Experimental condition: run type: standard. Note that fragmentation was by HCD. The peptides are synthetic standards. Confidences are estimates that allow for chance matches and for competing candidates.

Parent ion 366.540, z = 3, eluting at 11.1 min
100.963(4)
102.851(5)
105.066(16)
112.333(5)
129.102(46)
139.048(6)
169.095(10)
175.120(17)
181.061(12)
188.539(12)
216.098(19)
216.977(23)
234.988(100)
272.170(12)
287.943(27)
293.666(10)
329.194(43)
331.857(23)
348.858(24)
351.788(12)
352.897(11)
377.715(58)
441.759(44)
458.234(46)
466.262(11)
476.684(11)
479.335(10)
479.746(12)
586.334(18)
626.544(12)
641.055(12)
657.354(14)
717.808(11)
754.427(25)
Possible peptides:
1. SQKPAKEGPR | high
Chemical formula: C46H80N16O15
Calculated mass: 1096.5989 Da
Intensity explained: 41%
Observed mass: 1096.598 Da
Order not shown by the fragments: S1-Q2, P4-A5
Fragment ions:
100.963(4) none
102.851(5) none
105.066(16) none
112.333(5) none
129.102(46) none
139.048(6) none
169.095(10) none
175.120(17) y1
181.061(12) none
188.539(12) none
216.098(19) b2
216.977(23) none
234.988(100) none
272.170(12) y2
287.943(27) none
293.666(10) y5^2+
329.194(43) y3
331.857(23) none
348.858(24) none
351.788(12) none
352.897(11) none
377.715(58) y7^2+
441.759(44) y8^2+
458.234(46) y4
466.262(11) none
476.684(11) none
479.335(10) none
479.746(12) none
586.334(18) y5
626.544(12) none
641.055(12) none
657.354(14) none
717.808(11) none
754.427(25) y7